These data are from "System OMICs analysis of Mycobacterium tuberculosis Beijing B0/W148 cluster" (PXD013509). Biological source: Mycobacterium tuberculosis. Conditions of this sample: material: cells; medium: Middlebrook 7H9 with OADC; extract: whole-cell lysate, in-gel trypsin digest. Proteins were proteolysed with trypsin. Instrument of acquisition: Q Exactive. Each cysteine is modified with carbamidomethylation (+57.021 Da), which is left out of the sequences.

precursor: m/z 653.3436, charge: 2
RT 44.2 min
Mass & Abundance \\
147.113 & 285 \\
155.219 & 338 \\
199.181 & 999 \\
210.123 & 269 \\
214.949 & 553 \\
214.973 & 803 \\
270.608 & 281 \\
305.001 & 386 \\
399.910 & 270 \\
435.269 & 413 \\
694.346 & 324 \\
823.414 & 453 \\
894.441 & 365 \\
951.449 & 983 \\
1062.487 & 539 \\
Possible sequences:
1) IIQGAESGDFLR: 0.90
Mods: none
Molecular formula: C57H92N16O19
Monoisotopic mass: 1304.6725 Da
Precursor error: +0.1 ppm
Intensity explained: 50%
Bonds covered: 4 of 11
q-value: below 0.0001
Taxon: Mycobacterium tuberculosis
Observed mass: 1304.673 Da
Residues the ladder does not order: I1-Q3, A5-E6, S7-D9, F10-R12
Annotation: {"y(3)": 435.27, "y(6)": 694.35, "y(8)": 894.44, "y(9)": 951.45, "y(10)-NH3": 1062.49, "a(2)": 199.18}